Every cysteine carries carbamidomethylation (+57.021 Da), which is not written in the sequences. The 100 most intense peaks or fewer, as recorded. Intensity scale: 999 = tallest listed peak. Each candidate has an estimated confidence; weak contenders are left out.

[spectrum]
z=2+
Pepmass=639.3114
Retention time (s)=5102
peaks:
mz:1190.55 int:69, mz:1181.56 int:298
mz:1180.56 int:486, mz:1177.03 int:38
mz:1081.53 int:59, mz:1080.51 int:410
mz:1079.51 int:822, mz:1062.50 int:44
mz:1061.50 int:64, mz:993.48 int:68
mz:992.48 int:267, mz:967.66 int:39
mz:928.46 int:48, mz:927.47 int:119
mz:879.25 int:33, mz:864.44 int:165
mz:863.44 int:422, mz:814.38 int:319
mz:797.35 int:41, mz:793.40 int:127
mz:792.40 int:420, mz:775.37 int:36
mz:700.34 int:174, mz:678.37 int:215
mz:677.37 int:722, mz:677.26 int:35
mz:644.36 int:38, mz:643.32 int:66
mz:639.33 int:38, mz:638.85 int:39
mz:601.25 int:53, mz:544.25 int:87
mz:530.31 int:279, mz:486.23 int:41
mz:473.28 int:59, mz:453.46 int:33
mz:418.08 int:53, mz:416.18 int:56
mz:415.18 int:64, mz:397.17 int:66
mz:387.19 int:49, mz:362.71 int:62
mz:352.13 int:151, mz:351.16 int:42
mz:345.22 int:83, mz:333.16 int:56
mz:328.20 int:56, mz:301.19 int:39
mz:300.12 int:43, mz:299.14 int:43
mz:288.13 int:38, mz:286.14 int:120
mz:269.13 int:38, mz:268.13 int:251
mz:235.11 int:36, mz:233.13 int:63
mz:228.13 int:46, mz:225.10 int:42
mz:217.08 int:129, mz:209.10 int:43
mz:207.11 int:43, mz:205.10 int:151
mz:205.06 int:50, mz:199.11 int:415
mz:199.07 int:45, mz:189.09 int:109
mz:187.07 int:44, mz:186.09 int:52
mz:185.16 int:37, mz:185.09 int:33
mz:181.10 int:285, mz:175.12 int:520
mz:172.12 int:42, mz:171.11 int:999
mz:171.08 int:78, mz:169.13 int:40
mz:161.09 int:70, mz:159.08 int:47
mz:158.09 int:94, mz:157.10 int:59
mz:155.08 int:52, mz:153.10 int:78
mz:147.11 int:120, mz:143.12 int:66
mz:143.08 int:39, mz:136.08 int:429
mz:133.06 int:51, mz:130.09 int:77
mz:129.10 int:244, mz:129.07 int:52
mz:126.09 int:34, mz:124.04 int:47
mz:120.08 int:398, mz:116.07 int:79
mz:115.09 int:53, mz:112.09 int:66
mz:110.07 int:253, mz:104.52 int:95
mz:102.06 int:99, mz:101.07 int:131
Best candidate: PTSEADFGQAVR [0.99]
Modifications: none; Theoretical neutral mass: 1276.6048 Da; Precursor error: +2.7 ppm; Intensity explained: 70%; Bond coverage: 10 of 11; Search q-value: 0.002; Protein: Carboxymethylenebutenolidase (L490_2525, A0ABR4RD68); Position in protein: 73-84; Protein's organism: Bordetella bronchiseptica; Observed mass: 1276.608 Da; Termini: one end was not made by the enzyme; Order not fixed by the main ion series: A10-V11
Fragment ions: 175.12 y1, 345.22 y3, 473.28 y4, 530.31 y5, 677.37 y6, 792.40 y7, 863.44 y8, 992.48 y9, 1079.51 y10, 1180.56 y11, 199.11 b2, 286.14 b3, 415.18 b4, 601.25 b6, 158.09 y1-NH3, 328.20 y3-NH3, 775.37 y7-NH3, 1061.50 y10-H2O, 181.10 b2-H2O, 268.13 b3-H2O, 397.17 b4-H2O, 171.11 a2, 387.19 a4, 159.08 int AD-CO, 161.09 int TS-CO, 171.08 int TS-H2O, 186.09 int GQ, 187.07 int AD, 189.09 int TS, 199.07 int SE-H2O, 205.10 int FG, 217.08 int SE, 333.16 int FGQ, 101.07 Q immonium, 102.06 E immonium, 112.09 R-NH3 immonium, 120.08 F immonium, 172.12 a2 isotope, 269.13 b3-H2O isotope, 678.37 y6 isotope, 793.40 y7 isotope, 864.44 y8 isotope, 993.48 y9 isotope, 1062.50 y10-H2O isotope, 1080.51 y10 isotope, 1181.56 y11 isotope

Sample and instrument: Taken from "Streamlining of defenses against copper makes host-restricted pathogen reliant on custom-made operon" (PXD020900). The sample was prepared from Bordetella bronchiseptica. Recorded for this sample: material: cells; medium: Stainer-Scholte medium. Digestion of the proteins employed trypsin. The mass spectrometer used for acquisition was Q Exactive.